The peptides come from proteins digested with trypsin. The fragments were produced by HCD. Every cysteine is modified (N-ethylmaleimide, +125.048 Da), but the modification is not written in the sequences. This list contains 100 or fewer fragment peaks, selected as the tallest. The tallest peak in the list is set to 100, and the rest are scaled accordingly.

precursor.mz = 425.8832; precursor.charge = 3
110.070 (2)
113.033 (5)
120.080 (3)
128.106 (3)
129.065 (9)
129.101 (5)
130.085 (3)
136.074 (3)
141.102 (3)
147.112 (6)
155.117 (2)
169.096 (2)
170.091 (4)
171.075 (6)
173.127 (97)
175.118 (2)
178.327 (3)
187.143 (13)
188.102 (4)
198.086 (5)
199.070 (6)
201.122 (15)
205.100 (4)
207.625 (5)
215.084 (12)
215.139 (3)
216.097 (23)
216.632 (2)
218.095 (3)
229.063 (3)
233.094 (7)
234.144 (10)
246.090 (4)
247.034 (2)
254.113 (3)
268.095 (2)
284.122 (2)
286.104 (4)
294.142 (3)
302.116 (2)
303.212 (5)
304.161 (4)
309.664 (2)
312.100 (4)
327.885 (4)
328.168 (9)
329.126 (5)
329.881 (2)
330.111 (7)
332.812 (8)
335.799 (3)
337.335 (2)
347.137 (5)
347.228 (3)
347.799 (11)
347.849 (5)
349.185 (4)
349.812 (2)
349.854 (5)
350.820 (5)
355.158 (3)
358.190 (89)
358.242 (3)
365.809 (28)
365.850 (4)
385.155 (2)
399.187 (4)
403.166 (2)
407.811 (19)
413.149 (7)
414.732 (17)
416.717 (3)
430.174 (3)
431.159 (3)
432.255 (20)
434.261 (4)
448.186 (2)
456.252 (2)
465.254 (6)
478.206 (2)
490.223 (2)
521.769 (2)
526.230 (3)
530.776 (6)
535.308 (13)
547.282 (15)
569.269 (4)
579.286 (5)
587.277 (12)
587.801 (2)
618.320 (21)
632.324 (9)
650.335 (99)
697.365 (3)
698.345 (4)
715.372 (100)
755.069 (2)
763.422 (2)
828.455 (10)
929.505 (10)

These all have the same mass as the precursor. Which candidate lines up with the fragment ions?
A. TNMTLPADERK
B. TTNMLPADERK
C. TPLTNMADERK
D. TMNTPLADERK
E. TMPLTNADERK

(A)

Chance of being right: 0.99
Assignments: 129.101: y1-H2O, 130.085: y1-NH3, 141.102: int PA-CO, 147.112: y1, 169.096: int PA, 187.143: int TL-CO, 188.102: a2, 198.086: b2-H2O, 199.070: b2-NH3, 205.100: int MT-CO, 207.625: y3-H2O²⁺, 215.084: int MT-H2O, 215.139: int TL, 216.097: b2, 216.632: y3²⁺, 218.095: int NM-CO, 233.094: int MT, 246.090: int NM, 284.122: int PAD, 303.212: y2, 309.664: y5²⁺, 329.126: b3-H2O, 330.111: b3-NH3, 347.137: b3, 349.185: y6-H2O²⁺, 358.190: y6²⁺, 414.732: y7²⁺, 430.174: b4-H2O, 431.159: b4-NH3, 432.255: y3, 448.186: b4, 456.252: y8-H2O²⁺, 465.254: y8²⁺, 521.769: y9-H2O²⁺, 530.776: y9²⁺, 547.282: y4, 569.269: int PADER, 579.286: y10-NH3²⁺, 587.801: y10²⁺, 618.320: y5, 697.365: y6-H2O, 698.345: y6-NH3, 715.372: y6, 828.455: y7, 929.505: y8